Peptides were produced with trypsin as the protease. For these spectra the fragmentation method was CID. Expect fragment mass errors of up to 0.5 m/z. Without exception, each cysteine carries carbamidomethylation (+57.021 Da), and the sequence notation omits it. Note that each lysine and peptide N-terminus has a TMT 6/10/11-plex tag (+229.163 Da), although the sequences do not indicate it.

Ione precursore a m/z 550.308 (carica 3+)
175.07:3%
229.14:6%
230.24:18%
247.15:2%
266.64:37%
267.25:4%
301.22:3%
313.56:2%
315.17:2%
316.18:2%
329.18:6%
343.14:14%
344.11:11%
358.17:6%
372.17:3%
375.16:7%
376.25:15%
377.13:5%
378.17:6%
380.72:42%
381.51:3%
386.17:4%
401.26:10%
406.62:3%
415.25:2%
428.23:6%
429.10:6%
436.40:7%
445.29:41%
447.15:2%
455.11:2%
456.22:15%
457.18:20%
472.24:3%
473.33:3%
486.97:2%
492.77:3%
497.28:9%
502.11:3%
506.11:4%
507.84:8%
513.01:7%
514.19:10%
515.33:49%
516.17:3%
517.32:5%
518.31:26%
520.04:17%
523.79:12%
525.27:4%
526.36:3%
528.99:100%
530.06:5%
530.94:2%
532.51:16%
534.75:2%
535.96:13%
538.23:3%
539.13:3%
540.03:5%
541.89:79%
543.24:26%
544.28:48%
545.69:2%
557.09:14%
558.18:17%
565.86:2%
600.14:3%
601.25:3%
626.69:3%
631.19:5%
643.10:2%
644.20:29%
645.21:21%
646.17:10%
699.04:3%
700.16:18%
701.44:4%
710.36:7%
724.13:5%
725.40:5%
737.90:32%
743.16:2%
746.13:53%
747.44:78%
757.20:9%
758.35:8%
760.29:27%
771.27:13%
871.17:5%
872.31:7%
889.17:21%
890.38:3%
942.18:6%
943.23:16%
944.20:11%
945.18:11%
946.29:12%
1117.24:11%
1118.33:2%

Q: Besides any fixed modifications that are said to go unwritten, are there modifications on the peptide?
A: No, nothing to report.

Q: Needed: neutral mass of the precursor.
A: Neutral mass: 1647.902 Da; formula: (m/z − 1.00728) × 3.

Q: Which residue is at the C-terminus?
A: It is arginine (R).

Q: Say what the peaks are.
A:
y1 175.07
y2^2 266.64
b1 358.17
b2 518.31
b3 631.19
b7 1117.24
b8^2 737.90
y2-H2O 514.19
y3-NH3 644.20
y4^2 or b4^2 380.72
y5^2 or b5^2 445.29
b4 or y4 760.29
b5 or y5 889.17
prec-H2O^3 544.28
b7 13C 1118.33

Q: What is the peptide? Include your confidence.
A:
  QCIEEVEKR (very strong)

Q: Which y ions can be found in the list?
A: y1 and y2.

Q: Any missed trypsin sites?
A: Yes, 1; the enzyme did not cut after K8.

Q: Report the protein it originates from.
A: Active breakpoint cluster region-related protein (Abr, Q5SSL4), residues 666 to 674.